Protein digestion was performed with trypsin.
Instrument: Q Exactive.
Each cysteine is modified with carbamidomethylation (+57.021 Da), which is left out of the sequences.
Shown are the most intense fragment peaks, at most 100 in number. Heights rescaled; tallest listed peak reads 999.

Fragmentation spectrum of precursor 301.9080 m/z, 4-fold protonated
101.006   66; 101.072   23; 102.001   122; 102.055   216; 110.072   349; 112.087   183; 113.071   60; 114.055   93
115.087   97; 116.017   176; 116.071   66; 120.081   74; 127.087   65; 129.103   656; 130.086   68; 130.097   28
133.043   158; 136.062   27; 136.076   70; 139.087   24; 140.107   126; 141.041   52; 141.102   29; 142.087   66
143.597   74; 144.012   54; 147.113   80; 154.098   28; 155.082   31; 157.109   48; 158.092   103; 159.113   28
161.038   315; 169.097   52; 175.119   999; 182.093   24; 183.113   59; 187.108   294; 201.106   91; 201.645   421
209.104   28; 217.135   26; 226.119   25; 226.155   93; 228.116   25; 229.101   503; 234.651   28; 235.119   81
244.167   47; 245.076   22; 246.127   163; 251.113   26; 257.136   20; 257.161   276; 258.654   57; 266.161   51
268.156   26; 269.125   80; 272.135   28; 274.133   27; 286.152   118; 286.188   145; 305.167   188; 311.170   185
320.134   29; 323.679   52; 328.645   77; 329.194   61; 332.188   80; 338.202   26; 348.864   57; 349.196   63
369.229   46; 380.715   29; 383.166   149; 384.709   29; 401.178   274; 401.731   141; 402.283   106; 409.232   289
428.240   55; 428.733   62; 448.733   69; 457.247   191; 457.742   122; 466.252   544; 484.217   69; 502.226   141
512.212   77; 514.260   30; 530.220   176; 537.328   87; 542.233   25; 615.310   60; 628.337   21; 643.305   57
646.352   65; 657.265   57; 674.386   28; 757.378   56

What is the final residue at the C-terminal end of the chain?
Residue: arginine (R).

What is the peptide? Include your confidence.
* CIERDEVKR (secure)

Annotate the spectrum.
y1 at 175.119, y7 2+ at 466.252, y3 2+ at 201.645, y4-H2O 2+ at 257.161, ERD internal at 401.178, immonium E at 102.055, y7-H2O 2+ at 457.247, y7 3+ at 311.170, immonium R-NH3 at 112.087, ERDE internal at 530.220, a2 at 246.127, a1 at 133.043, ERD-H2O internal at 383.166, y2-NH3 at 286.188, y6 2+ at 401.731, y7-NH3 2+ at 457.742, y3 at 402.283, y1-NH3 at 158.092, b5-H2O 2+ at 328.645, y2-NH3 2+ at 143.597, y5 at 646.352, y8 3+ isotope at 349.196, b5-NH3 at 657.265, y8 3+ at 348.864, y5 2+ at 323.679, y1-H2O at 157.109, IERD internal at 514.260, y6 3+ at 268.156, y5-H2O at 628.337

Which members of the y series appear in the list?
y1, y3, y5, y6, y7 and y8.

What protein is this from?
Gasdermin-like protein rcd-1-1 (rcd-1-1, Q7SBA0), residues 135 to 143.